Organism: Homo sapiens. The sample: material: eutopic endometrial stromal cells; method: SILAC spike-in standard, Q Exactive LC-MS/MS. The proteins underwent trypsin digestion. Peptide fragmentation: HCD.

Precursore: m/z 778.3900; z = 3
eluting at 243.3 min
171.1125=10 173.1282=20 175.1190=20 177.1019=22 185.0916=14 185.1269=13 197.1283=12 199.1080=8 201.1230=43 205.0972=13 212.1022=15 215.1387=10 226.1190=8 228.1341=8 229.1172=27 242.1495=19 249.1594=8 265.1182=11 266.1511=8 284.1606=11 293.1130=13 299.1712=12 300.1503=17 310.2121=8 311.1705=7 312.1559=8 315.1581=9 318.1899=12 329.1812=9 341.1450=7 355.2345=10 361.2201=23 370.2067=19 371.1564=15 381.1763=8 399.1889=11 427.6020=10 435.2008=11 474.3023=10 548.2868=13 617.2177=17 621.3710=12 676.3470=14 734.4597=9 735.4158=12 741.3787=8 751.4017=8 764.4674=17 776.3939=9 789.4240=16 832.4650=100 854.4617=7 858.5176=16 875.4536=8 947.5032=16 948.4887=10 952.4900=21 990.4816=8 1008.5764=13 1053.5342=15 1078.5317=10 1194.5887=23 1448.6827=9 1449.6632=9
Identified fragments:
175.1190 y1
201.1230 a2
229.1172 b2
312.1559 b3-H2O
361.2201 y3
371.1564 int. PSGE
399.1889 b4-H2O
474.3023 y4
621.3710 y5
735.4158 y6
832.4650 y7
947.5032 y8
1078.5317 y9
1448.6827 y13
Suggested sequence: DLTSIQ[+0.9840]LLPSGEMDPNFISVR
Assignment confidence: 70%
Next best: DLTSIQLLPSGEMDPNFISVR via the M+1 peak (confidence 30%)
Either deamidation, or the instrument picked a heavier isotope.
Species: Homo sapiens